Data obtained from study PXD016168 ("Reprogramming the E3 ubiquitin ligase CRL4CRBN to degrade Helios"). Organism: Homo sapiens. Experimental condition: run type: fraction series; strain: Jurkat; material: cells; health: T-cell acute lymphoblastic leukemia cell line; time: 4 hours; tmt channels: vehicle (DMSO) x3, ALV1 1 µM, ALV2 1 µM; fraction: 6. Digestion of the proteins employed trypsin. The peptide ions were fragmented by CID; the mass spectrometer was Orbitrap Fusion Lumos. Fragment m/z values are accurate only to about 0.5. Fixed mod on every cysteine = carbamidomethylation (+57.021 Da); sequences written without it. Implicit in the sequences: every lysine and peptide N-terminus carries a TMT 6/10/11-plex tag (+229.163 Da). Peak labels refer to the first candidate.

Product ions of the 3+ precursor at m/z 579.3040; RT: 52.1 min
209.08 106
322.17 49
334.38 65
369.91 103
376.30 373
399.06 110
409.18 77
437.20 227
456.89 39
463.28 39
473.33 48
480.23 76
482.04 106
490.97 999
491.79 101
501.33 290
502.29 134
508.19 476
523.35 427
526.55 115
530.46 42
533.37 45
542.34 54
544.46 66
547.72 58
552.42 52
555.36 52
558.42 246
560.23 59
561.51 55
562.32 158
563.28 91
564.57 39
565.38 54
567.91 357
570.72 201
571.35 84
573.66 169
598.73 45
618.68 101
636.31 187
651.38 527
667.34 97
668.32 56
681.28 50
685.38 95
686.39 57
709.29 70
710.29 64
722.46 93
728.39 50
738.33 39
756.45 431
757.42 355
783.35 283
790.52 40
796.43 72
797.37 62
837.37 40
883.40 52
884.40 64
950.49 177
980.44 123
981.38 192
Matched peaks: y3 or y6²⁺ = 399.06; a3 = 473.33; y8²⁺ = 490.97; b3 = 501.33; y9²⁺ = 526.55; y4 = 562.32; precursor-H2O³⁺ = 573.66; y11²⁺ = 618.68; b5-H2O = 667.34; b5-H2O+i = 668.32; b5 = 685.38; y5 = 709.29; b6 = 756.45; y6 = 796.43; y7 = 883.40; y8 = 980.44
Peptide call: TGIPSAPSSFYSHR, very strong
Mods: only the fixed ones; Elemental formula: C75[13C]4H119N20[15N]O23; Theoretical neutral mass: 1734.8892 Da; Error: +0.5 ppm; Taxon: Homo sapiens; Precursor neutral mass: 1734.890 Da; Order taken from the database: T1-I3, P4-S5, Y11-R14